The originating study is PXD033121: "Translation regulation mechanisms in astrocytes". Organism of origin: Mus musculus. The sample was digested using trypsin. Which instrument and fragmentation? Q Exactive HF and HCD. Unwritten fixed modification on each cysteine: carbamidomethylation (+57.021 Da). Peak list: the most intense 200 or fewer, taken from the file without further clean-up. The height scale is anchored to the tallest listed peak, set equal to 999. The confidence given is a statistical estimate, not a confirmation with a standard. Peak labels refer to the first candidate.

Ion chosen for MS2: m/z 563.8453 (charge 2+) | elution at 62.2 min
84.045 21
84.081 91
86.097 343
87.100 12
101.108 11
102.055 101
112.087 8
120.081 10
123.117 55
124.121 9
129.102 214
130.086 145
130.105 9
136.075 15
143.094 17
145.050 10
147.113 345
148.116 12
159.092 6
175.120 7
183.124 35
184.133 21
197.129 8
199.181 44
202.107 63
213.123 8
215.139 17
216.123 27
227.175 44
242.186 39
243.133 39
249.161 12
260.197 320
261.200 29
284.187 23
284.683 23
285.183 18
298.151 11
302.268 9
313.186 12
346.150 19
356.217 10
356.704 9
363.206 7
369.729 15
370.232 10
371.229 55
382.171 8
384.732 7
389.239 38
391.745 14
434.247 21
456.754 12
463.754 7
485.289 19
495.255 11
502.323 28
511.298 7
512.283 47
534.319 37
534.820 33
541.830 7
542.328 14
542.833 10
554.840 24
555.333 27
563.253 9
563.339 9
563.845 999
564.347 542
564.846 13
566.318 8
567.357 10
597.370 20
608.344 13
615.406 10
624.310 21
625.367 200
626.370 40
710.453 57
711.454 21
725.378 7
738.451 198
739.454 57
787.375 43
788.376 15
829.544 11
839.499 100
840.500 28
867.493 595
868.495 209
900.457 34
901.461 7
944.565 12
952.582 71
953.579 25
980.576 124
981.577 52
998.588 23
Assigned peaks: 147.113: y1+ | 260.197: y2+ | 389.239: y3+ | 502.323: y4+ | 615.406: y5+ | 512.283: b4+ | 625.367: b5+ | 313.186: b5++ | 738.451: b6+ | 369.729: b6++ | 867.493: b7+ | 434.247: b7++ | 980.576: b8+ | 129.102: y1-H2O+ | 130.086: y1-NH3+ | 242.186: y2-H2O+ | 371.229: y3-H2O+ | 495.255: b4-NH3+ | 608.344: b5-NH3+ | 597.370: a5+ | 710.453: a6+ | 839.499: a7+ | 952.582: a8+ | 554.840: prec-H2O++ | 555.333: prec-NH3++ | 563.845: prec++ | 199.181: int. LL-CO | 215.139: int. LE-CO | 227.175: int. LL | 243.133: int. LE | 356.217: int. LEL | 84.045: imm. E-H2O | 84.081: imm. K-NH3 | 86.097: imm. L/I | 101.108: imm. K | 102.055: imm. E | 112.087: imm. R-NH3 | 87.100: imm. L/I isotope | 130.105: y1-H2O+ isotope | 148.116: y1+ isotope | 261.200: y2+ isotope | 370.232: b6++ isotope | 564.347: prec++ isotope | 564.846: prec++ 2nd isotope | 626.370: b5+ isotope | 711.454: a6+ isotope | 739.454: b6+ isotope | 840.500: a7+ isotope | 868.495: b7+ isotope | 953.579: a8+ isotope | 981.577: b8+ isotope
Candidate peptides:
#1 [Delta:H(2)C(2)]-SRLELLELK [0.60]